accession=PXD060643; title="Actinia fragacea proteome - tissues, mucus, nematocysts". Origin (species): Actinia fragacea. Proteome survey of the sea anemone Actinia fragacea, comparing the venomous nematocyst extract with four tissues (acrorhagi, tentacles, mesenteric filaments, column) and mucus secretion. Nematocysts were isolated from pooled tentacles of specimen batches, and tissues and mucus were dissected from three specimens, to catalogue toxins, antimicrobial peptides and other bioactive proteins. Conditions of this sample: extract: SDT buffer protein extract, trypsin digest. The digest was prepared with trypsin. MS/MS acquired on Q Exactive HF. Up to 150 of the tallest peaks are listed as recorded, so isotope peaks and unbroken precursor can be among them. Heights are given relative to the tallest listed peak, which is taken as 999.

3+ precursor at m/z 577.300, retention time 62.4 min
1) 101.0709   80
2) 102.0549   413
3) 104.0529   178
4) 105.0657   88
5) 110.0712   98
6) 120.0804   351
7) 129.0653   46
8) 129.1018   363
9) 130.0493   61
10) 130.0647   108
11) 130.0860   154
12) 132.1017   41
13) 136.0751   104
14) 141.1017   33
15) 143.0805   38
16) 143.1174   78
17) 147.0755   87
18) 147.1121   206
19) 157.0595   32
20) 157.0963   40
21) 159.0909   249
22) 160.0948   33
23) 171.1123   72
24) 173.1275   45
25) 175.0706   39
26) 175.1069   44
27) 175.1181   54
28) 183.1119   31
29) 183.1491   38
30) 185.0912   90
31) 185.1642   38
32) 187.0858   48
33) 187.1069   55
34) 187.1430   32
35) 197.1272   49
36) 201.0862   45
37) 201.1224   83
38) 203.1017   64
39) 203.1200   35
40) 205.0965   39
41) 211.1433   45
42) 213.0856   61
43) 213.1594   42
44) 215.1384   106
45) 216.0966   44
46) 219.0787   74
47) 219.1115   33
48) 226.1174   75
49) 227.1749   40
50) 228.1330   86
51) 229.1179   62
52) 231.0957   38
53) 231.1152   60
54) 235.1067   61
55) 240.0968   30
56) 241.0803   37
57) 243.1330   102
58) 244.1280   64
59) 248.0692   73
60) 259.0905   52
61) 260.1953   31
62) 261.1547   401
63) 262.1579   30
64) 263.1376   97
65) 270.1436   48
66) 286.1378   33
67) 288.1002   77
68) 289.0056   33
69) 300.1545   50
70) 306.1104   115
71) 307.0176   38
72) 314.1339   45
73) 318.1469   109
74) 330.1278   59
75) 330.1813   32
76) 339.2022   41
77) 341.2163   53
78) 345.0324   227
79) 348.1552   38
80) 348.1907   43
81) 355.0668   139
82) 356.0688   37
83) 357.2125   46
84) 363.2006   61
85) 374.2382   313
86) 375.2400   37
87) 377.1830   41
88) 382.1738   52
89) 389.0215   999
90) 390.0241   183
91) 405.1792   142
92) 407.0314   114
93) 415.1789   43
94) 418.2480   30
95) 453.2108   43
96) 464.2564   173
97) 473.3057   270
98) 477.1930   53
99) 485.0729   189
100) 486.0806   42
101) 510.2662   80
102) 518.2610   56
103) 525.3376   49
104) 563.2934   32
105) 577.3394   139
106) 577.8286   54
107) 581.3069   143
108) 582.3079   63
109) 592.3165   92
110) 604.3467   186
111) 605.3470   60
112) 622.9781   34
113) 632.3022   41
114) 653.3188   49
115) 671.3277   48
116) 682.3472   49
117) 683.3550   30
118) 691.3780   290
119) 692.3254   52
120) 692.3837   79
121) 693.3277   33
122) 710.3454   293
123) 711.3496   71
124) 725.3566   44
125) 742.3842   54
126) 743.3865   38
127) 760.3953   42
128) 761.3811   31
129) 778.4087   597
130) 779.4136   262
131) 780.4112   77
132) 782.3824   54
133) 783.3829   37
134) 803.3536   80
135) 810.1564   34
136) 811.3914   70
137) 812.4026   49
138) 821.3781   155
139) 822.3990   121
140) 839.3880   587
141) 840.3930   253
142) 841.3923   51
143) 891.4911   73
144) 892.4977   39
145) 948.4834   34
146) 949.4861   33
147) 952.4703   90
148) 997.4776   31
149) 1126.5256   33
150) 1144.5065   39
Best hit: KSFFAEEISSMVLNK
Probability correct: 99%
Calculated monoisotopic mass: 1728.8757 Da; Bond coverage: 12 of 14; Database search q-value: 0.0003
Peak identities: imm E = 102.05, imm M = 104.05, imm F = 120.08, y1-H2O = 129.10, y1-NH3 = 130.09, y1 = 147.11, y2-NH3 = 244.13, y2 = 261.15, y2 isotope = 262.16, int(SSM-H2O) = 288.10, int(SSM) = 306.11, int(SMV) = 318.15, int(AEE) = 330.13, int(FAE) = 348.16, y3-NH3 = 357.21, b3 = 363.20, y3 = 374.24, y3 isotope = 375.24, int(SFF) = 382.17, int(SSMV) = 405.18, int(SFFA) = 453.21, y4 = 473.31, int(FAEE) = 477.19, b4 = 510.27, b5-H2O = 563.29, b5 = 581.31, b5 isotope = 582.31, y5 = 604.35, y5 isotope = 605.35, a6 = 682.35, a6 isotope = 683.36, y6 = 691.38, y6 isotope = 692.38, b6 = 710.35, b6 isotope = 711.35, y7-H2O = 760.40, y7-NH3 = 761.38, y7 = 778.41, y7 isotope = 779.41, y7 2nd isotope = 780.41, a7 = 811.39, b7-H2O = 821.38, b7 = 839.39, b7 isotope = 840.39, b7 2nd isotope = 841.39, y8 = 891.49, y8 isotope = 892.50, b8 = 952.47, b10 = 1126.53